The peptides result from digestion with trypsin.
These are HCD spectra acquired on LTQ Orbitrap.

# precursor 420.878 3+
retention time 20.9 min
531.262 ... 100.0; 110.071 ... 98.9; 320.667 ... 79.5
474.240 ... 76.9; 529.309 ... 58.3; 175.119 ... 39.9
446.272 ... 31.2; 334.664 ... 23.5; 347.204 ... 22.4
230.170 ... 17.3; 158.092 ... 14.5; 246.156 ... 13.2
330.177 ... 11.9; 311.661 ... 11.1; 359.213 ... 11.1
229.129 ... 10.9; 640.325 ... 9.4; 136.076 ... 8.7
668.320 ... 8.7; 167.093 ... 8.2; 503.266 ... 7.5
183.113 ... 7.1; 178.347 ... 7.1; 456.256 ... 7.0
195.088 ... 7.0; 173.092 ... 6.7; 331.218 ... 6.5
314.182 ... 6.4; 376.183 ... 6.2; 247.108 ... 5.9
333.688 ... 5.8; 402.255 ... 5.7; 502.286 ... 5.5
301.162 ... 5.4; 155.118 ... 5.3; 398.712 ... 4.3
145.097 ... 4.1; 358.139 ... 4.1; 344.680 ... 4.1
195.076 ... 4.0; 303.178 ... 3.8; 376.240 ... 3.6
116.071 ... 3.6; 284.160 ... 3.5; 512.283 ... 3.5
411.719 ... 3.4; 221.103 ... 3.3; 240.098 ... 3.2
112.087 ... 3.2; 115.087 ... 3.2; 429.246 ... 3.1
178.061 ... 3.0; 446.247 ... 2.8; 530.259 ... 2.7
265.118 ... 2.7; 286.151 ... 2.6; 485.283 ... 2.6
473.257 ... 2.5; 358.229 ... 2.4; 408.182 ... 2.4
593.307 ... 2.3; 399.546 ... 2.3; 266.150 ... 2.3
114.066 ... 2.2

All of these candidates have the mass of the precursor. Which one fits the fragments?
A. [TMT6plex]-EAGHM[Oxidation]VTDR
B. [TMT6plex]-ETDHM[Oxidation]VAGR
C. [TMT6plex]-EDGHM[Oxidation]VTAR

(C)

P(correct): 0.99
Ion assignments: 110.071: H immonium, 112.087: R-NH3 immonium, 145.097: int TA-CO, 158.092: y1-NH3+, 167.093: int GH-CO, 173.092: int TA, 175.119: y1+, 195.088: int GH, 229.129: y2-NH3+, 230.170: intact tag, 246.156: y2+, 330.177: y3-NH3+, 331.218: a1+, 334.664: b4++, 347.204: y3+, 359.213: b1+, 399.546: p-CH4SO+++, 408.182: b5++, 429.246: y4-NH3+, 446.247: a2+, 446.272: y4+, 474.240: b2+, 503.266: a3+, 529.309: y5-CH4SO+, 531.262: b3+, 593.307: y5+, 640.325: a4+, 668.320: b4+